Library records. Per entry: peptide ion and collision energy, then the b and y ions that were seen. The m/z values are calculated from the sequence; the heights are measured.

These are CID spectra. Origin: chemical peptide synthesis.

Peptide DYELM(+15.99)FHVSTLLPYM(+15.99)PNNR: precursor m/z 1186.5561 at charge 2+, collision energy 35
500.258 13 y4
647.293 4 y5
907.409 100 y7
926.448 4 y15 2+
936.931 2 b15 2+
952.387 15 b7
982.990 6 y16 2+
1020.493 28 y8
1047.511 2 y17 2+
1051.455 28 b8
1129.043 17 y18 2+
1133.577 9 y9
1138.487 6 b9
1234.625 9 y10
1239.535 4 b10
1321.657 34 y11
1352.619 17 b11
1420.725 15 y12
1465.703 77 b12
1557.784 11 y13
1704.853 6 y14
1725.819 4 b14
1872.855 4 b15

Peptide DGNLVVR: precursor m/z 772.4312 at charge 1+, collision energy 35
287.099 3 b3
400.183 3 b4
486.340 1 y4
499.251 2 b5
598.320 1 b6
657.404 100 y6

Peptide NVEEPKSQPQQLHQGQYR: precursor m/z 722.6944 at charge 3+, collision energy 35
214.119 3 b2
326.164 2 y5 2+
338.182 2 y2
343.161 7 b3
394.694 8 y6 2+
451.236 2 y7 2+
466.241 2 y3
472.204 6 b4
515.265 1 y8 2+
523.262 19 y4
569.257 2 b5
627.821 34 y10 2+
633.310 6 b11 2+
651.321 37 y5
689.852 4 b12 2+
691.850 2 y11 2+
697.352 2 b6
735.366 10 y12 2+
758.381 6 b13 2+
788.380 35 y6
799.413 5 y13 2+
822.410 7 b14 2+
847.940 100 y14 2+
850.921 1 b15 2+
901.464 13 y7
912.442 36 b8
914.950 2 b16 2+
976.982 63 y16 2+
996.482 6 b17 2+
1029.522 8 y8
1137.553 3 b10
1254.634 10 y10
1265.612 2 b11
1378.696 3 b12
1469.724 2 y12

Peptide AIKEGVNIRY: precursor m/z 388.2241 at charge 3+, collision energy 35
157.115 19 b3 2+
182.081 4 y1
185.128 19 b2
283.158 9 y4 2+
299.682 6 b6 2+
338.182 6 y2
356.703 4 b7 2+
425.725 1 y7 2+
451.266 8 y3
489.772 100 y8 2+
499.287 2 b5
546.314 8 y9 2+
565.309 15 y4
598.356 4 b6

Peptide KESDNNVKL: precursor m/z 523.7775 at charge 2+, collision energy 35
258.145 3 b2
260.197 27 y2
344.648 2 b6 2+
345.177 1 b3
359.265 3 y3
394.183 1 b7 2+
458.230 3 b8 2+
460.204 28 b4
473.308 2 y4
574.247 2 b5
587.351 27 y5
688.290 12 b6
702.378 3 y6
787.358 100 b7
789.410 31 y7
915.453 10 b8
918.453 41 y8

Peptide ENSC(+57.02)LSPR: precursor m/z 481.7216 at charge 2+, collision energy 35
175.119 6 y1
244.093 4 b2
272.172 64 y2
316.663 3 y5 2+
331.125 3 b3
359.204 87 y3
360.179 17 y6 2+
417.200 7 y7 2+
472.288 100 y4
491.155 1 b4
604.240 4 b5
632.318 7 y5
691.272 6 b6
719.350 12 y6
788.324 2 b7
833.393 2 y7

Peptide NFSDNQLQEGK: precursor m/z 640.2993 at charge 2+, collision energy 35
204.134 3 y2
262.119 24 b2
333.177 22 y3
349.151 7 b3
408.714 3 y7 2+
461.235 21 y4
464.178 8 b4
466.228 3 y8 2+
509.744 6 y9 2+
574.320 18 y5
578.221 6 b5
583.278 23 y10 2+
702.378 6 y6
706.279 4 b6
816.421 13 y7
819.363 10 b7
931.448 31 y8
947.422 10 b8
1018.480 100 y9
1076.464 9 b9
1133.486 11 b10